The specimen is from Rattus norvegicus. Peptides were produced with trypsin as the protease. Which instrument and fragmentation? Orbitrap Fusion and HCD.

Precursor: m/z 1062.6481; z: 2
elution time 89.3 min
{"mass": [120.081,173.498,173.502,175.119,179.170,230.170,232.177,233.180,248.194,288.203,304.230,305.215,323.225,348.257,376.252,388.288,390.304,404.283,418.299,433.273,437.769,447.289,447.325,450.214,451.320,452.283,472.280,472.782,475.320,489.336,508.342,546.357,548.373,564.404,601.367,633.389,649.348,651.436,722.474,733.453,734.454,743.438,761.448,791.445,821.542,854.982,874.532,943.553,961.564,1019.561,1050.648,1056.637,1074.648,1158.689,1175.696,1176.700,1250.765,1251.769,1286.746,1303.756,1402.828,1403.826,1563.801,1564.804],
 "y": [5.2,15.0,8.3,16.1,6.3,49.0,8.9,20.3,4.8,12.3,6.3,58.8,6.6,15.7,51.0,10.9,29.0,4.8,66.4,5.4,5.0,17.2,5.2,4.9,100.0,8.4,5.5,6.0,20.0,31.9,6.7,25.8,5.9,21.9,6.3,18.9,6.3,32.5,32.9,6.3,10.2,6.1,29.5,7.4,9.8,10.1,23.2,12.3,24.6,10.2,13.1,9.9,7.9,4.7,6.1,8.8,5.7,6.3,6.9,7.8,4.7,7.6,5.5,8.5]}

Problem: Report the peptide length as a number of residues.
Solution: 15 amino acid residues.

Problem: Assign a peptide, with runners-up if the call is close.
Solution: (+304.21)-LAGSQLSITQVASIK(+304.21), very strong

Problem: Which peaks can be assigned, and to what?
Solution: 451.320 -> y1, 564.404 -> y2, 651.436 -> y3, 722.474 -> y4, 821.542 -> y5, 1050.648 -> y7, 1250.765 -> y9, 418.299 -> b1, 489.336 -> b2, 546.357 -> b3, 633.389 -> b4, 761.448 -> b5, 874.532 -> b6, 961.564 -> b7, 1074.648 -> b8, 1175.696 -> b9, 1303.756 -> b10, 1402.828 -> b11, 743.438 -> b5-H2O, 943.553 -> b7-H2O, 1056.637 -> b8-H2O, 390.304 -> a1, 733.453 -> a5, 305.215 -> tag ion, 1176.700 -> b9 M+1, 1251.769 -> y9 M+1, 1403.826 -> b11 M+1

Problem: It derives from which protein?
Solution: RAS protein activator like 2 (Rasal2, A0A8I6ABU3), residues 873 to 887; number of other genes with the same peptide: 1.

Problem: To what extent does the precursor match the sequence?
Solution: The m/z calculates to 1062.6478, so the error is +0.3 ppm.

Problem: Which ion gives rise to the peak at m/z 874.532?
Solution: That's b6 at m/z 874.532, in other words the first 6 residues (LAGSQL), charge 1+.

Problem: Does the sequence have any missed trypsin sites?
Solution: Zero missed sites.